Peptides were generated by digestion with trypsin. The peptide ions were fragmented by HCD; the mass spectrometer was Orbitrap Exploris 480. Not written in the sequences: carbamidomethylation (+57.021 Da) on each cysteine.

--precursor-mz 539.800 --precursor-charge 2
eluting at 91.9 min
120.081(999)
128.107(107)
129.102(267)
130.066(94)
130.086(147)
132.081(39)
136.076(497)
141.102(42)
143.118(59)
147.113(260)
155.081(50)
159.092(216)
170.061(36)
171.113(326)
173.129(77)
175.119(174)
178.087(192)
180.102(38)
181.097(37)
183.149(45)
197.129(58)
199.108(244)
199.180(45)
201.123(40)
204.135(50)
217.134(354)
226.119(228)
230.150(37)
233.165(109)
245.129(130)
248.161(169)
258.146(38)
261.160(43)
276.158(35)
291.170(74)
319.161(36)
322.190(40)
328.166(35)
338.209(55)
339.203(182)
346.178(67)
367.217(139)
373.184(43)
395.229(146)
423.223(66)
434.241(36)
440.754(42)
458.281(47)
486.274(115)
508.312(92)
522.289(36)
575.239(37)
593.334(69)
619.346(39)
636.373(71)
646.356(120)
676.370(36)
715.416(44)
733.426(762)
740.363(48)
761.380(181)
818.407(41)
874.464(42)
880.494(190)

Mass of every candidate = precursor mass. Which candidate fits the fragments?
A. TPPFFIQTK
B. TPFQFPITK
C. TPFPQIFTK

C = TPFPQIFTK.

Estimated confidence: 0.99
Fragment ions: imm F (120.081), y6 (733.426), internal PF-CO (217.134), a2 (171.113), y1-H2O (129.102), y1 (147.113), b2 (199.108), internal PQ (226.119), y7 (880.494), internal PQI (339.203), y2 (248.161), y1-NH3 (130.086), y3 (395.229), y6++ (367.217), internal PF (245.129), internal FPQI (486.274), internal IF-CO (233.165), y4 (508.312), y5 (636.373), b3 (346.178), y6-H2O (715.416), internal IF (261.160), y7++ (440.754), y5-NH3 (619.346), b2-H2O (181.097), y2-H2O (230.150), b3-H2O (328.166)